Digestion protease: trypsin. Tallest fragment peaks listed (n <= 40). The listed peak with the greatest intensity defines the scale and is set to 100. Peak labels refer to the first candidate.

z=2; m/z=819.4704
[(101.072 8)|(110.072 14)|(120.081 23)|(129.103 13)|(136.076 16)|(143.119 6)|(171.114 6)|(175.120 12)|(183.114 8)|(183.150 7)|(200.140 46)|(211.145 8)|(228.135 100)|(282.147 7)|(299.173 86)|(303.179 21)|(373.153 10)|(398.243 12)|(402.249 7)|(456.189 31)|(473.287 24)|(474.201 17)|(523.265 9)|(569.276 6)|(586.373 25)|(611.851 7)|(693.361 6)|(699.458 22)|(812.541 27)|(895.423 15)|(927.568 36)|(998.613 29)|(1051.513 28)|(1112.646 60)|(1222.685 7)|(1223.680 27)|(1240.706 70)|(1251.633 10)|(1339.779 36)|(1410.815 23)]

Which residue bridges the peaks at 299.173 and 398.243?
With a residue mass of 99.068, valine (V) matches the gap of 99.070.

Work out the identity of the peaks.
[(175.120, "y1 +R"), (303.179, "y3 +GA"), (402.249, "y4 +V"), (473.287, "y5 +A"), (586.373, "y6 +I"), (699.458, "y7 +I"), (812.541, "y8 +L"), (927.568, "y9 +D"), (998.613, "y10 +A"), (1112.646, "y11 +N"), (1240.706, "y12 +Q"), (1339.779, "y13 +V"), (1410.815, "y14 +A"), (228.135, "b2 +NL"), (299.173, "b3 +A"), (398.243, "b4 +V"), (1222.685, "y12-H2O"), (1223.680, "y12-NH3"), (611.851, "y12-H2O++"), (282.147, "b3-NH3"), (200.140, "a2"), (143.119, "AV-CO internal"), (171.114, "AV internal"), (101.072, "immonium Q")]

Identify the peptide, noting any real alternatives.
NLAVQNADLIIAVGAR
Est. probability: 99%